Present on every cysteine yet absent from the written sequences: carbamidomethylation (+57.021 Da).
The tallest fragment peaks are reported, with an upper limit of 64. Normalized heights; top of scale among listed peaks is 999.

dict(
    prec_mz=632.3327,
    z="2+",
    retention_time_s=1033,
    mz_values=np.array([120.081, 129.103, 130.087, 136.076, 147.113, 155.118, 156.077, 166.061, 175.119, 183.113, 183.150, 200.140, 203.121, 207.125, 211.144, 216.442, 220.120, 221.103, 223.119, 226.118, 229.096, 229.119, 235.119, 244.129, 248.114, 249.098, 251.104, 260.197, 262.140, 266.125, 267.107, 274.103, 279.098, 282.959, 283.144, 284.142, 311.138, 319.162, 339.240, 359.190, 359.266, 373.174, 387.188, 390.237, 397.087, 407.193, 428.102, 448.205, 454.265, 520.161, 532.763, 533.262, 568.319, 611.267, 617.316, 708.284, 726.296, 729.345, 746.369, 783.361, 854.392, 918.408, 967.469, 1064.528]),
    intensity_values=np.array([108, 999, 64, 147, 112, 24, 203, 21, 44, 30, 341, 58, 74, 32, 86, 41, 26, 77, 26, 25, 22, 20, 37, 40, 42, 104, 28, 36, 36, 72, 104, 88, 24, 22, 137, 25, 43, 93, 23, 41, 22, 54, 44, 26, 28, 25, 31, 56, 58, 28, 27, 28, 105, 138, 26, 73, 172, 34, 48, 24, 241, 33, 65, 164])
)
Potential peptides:
- AKPIKDYEGDK | almost certain
Mods: none; Mass error: +0.1 ppm; Explained intensity: 53%; Bond coverage: 9 of 10; Protein: Outer membrane protein assembly factor BamA (yaeT, B4F262); Observed mass: 1262.651 Da
Fragment matches: y1 at 147.113 | y2 at 262.140 | y3 at 319.162 | y4 at 448.205 | y5 at 611.267 | y6 at 726.296 | y7 at 854.392 | y8 at 967.469 | y9 at 1064.528 | y9++ at 532.763 | b2 at 200.140 | y1-H2O at 129.103 | y1-NH3 at 130.087 | y2-H2O at 244.129 | y6-H2O at 708.284 | b2-NH3 at 183.113 | KPI internal at 339.240 | KDY internal at 407.193 | PIKD internal at 454.265 | PIKDYE internal at 746.369 | immonium Y at 136.076 | y9++ 13C at 533.262

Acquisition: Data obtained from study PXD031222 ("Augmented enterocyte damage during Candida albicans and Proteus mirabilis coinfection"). The study's record names Candida albicans and Proteus mirabilis HI4320. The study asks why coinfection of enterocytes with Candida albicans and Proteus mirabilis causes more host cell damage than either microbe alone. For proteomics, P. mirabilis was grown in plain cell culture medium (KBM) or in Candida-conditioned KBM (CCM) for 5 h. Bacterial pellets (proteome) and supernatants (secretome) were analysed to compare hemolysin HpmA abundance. Conditions of this sample: strain: HI4320; medium: KBM cell culture medium; treatment: none (unconditioned medium); time: 5 h. The proteins had been digested by trypsin. Instrument for these spectra: Q Exactive HF.